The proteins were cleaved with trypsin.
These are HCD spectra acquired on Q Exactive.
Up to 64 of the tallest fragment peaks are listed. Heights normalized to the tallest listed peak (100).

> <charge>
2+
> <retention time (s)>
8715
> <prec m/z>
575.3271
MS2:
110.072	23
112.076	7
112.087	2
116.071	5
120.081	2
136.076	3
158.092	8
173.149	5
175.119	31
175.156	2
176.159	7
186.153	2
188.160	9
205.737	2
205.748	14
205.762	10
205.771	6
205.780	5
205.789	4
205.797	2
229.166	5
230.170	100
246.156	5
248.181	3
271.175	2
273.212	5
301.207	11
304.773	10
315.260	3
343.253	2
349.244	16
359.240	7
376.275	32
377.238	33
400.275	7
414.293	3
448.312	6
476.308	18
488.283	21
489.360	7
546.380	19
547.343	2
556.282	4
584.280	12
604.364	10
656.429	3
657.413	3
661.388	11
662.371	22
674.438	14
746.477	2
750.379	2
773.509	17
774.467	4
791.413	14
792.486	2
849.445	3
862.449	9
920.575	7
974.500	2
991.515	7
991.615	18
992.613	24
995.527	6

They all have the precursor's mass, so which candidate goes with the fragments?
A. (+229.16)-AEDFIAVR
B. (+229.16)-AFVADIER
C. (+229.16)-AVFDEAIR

C fits best. Matched ions (b and y): 3 for A, 4 for B and 11 for C.

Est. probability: 0.99
Peak annotations: 175.119 y1; 359.240 y3; 488.283 y4; 750.379 y6; 849.445 y7; 301.207 b1; 400.275 b2; 547.343 b3; 662.371 b4; 791.413 b5; 862.449 b6; 158.092 y1-NH3; 271.175 y2-NH3; 273.212 a1; 112.087 R-NH3 immonium; 120.081 F immonium; 230.170 whole tag